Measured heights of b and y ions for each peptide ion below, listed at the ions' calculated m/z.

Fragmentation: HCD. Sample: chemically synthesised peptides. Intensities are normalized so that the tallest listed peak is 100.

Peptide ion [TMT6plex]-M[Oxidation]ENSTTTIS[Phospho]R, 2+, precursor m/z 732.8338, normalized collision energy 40
{175.119, 100%} y1
{377.206, 25%} b1
{506.248, 22%} b2
{620.291, 19%} b3
{707.323, 18%} b4
{808.371, 27%} b5
{909.419, 21%} b6
{1010.466, 13%} b7

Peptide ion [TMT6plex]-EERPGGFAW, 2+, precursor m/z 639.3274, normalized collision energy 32
{205.097, 68%} y1
{276.134, 40%} y2
{359.213, 27%} b1
{399.719, 3%} b5++
{428.230, 12%} b6++
{460.225, 6%} y8++
{488.255, 37%} b2
{501.764, 27%} b7++
{537.282, 100%} b8++
{634.298, 45%} y6
{644.357, 35%} b3
{790.399, 53%} y7
{855.452, 4%} b6
{919.442, 71%} y8
{1002.521, 9%} b7
{1073.558, 14%} b8

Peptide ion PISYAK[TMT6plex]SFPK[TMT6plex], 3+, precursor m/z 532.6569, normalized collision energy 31
{211.144, 17%} b2
{237.168, 2%} y2++
{298.176, 9%} b3
{376.276, 11%} y1
{445.271, 6%} b6++
{461.239, 1%} b4
{473.328, 70%} y2
{488.787, 3%} b7++
{562.321, 2%} b8++
{568.366, 18%} y6++
{620.397, 5%} y3
{649.897, 15%} y7++
{693.413, 100%} y8++
{707.429, 10%} y4
{749.955, 17%} y9++

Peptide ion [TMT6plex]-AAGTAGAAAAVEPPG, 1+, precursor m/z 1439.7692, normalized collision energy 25
{270.145, 3%} y3
{372.244, 1%} b2
{530.314, 2%} b4
{601.351, 3%} b5
{658.372, 2%} b6
{729.409, 6%} b7
{800.446, 11%} b8
{871.484, 17%} b9
{942.521, 22%} b10
{1041.589, 33%} b11
{1170.632, 100%} b12
{1267.684, 5%} b13

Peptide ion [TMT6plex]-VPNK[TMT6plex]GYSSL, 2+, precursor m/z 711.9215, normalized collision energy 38
{219.134, 2%} y2
{329.239, 100%} b1
{426.291, 1%} b2
{449.300, 6%} b4++
{477.810, 6%} b5++
{540.334, 2%} b3
{547.806, 7%} y8++
{559.342, 9%} b6++
{602.858, 8%} b7++
{646.374, 5%} b8++
{883.509, 5%} y6
{997.552, 4%} y7
{1094.604, 59%} y8

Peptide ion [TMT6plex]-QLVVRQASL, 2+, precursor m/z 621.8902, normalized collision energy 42
{132.102, 13%} y1
{219.134, 25%} y2
{290.171, 2%} y3
{358.229, 79%} b1
{413.279, 33%} b5++
{418.230, 2%} y4
{471.313, 71%} b2
{477.308, 9%} b6++
{512.827, 8%} b7++
{556.343, 8%} b8++
{570.381, 100%} b3
{574.331, 8%} y5
{669.450, 34%} b4
{673.399, 8%} y6
{772.468, 17%} y7
{825.551, 4%} b5
{885.552, 15%} y8

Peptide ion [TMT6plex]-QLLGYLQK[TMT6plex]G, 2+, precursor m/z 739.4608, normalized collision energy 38
{358.229, 100%} b1
{433.297, 35%} y2
{471.313, 72%} b2
{561.356, 37%} y3
{584.397, 46%} b3
{641.418, 31%} b4
{674.440, 35%} y4
{701.945, 19%} b8++
{804.482, 33%} b5
{837.503, 16%} y5
{894.525, 61%} y6
{917.566, 26%} b6
{1007.609, 38%} y7
{1045.624, 18%} b7
{1120.693, 28%} y8

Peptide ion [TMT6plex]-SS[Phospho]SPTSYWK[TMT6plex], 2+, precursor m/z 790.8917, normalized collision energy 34
{317.202, 65%} b1
{376.276, 100%} y1
{484.201, 22%} b2
{505.779, 3%} y6++
{562.355, 87%} y2
{571.233, 7%} b3
{725.418, 34%} y3
{812.450, 30%} y4
{913.498, 12%} y5
{1010.551, 73%} y6
{1097.583, 48%} y7